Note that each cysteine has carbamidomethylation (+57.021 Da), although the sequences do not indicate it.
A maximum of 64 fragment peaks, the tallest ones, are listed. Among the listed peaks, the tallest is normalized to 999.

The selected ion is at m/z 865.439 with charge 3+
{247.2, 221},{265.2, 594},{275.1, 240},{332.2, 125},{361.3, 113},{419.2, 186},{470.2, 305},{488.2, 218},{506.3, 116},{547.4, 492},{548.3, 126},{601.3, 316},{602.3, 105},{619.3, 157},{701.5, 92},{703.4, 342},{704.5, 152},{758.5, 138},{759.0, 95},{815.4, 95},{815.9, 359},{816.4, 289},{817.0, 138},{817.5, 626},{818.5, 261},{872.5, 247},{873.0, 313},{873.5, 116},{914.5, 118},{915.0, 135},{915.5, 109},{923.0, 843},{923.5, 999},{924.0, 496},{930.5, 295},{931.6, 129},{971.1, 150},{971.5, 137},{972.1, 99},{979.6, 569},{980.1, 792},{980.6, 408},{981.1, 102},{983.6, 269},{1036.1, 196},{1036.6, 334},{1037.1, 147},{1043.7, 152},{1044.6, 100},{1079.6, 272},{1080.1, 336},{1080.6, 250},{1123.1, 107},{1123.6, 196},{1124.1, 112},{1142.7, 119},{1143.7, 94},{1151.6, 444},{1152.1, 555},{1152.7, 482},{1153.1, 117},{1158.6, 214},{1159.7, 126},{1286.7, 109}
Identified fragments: 361.3 y3 +SVR | 547.4 y5 +GE | 703.4 y7 +GV | 817.5 y8 +N | 930.5 y9 +L | 1043.7 y10 +L | 1158.6 y11 +D | 1286.7 y12 +K | 701.5 y13²⁺ +D | 758.5 y14²⁺ +N | 815.9 y15²⁺ +D | 872.5 y16²⁺ +I | 923.0 y17²⁺ +T | 979.6 y18²⁺ +L | 1036.1 y19²⁺ +L | 1123.1 y21²⁺ +SS | 1151.6 y22²⁺ +G | 1142.7 y22-H2O²⁺ | 275.1 b2-H2O | 332.2 b3-H2O | 419.2 b4-H2O | 619.3 b6-H2O | 265.2 a2 | 506.3 b5-H2O or y14³⁺ | 1079.6 b10 or y20²⁺ | 548.3 y5 isotope | 704.5 y7 isotope | 818.5 y8 isotope | 931.6 y9 isotope | 1044.6 y10 isotope | 1159.7 y11 isotope
Best hit: EYGSSLLTIDNDKDLLNGVGESVR
Confidence: very strong, 99%
Other possibilities: none found
PTMs: none | Elemental formula: C110H180N30O42 | Bonds covered: 17 of 23 | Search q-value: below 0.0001 | Taxon: Nitrosopumilus maritimus | Neutral mass: 2593.295 Da | Residues whose order the peaks leave open: E1-Y2, G18-V19, G20-E21, S22-R24

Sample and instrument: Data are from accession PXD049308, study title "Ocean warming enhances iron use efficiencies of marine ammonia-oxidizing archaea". The sample was prepared from Nitrosopumilus maritimus SCM1. Recorded for this sample: strain: SCM1; material: whole cells; medium: trace metal clean medium with 1 mM ammonia. Protease used: trypsin. The measurements were made on Orbitrap Fusion. Expect fragment mass errors of up to 0.5 m/z.